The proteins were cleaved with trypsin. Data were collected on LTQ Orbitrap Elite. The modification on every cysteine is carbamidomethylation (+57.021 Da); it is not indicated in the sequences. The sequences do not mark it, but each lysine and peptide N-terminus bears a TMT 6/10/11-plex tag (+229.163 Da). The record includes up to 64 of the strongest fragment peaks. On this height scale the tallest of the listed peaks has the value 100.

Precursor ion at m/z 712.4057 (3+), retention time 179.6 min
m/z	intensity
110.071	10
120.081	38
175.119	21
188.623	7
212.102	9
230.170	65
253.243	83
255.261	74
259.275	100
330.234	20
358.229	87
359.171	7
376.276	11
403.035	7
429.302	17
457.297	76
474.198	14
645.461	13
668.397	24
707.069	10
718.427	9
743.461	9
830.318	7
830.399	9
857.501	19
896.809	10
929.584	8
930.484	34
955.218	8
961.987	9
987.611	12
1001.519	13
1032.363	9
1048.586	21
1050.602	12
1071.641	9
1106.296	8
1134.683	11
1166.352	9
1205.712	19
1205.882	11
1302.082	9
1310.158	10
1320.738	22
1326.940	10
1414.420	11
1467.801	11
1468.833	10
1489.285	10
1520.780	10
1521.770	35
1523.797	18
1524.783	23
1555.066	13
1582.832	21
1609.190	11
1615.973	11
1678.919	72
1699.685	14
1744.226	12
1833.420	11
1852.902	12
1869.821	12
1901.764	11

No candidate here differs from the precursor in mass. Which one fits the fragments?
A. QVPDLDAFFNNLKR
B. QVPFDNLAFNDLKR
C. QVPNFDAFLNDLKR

Option C. Matched fragment ions of the b and y series: 5 for A, 7 for B and 13 for C.

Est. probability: 99%
Peaks accounted for:
120.08	imm(F)
175.12	y1
230.17	intact tag
330.23	a1
358.23	b1
359.17	PNF internal
429.30	a2
457.30	b2
474.20	PNFD internal
645.46	y3
668.40	b4
743.46	y4-NH3
857.50	y5-NH3
930.48	b6
987.61	y6
1001.52	b7
1134.68	y7
1205.71	y8
1320.74	y9
1467.80	y10
1678.92	y12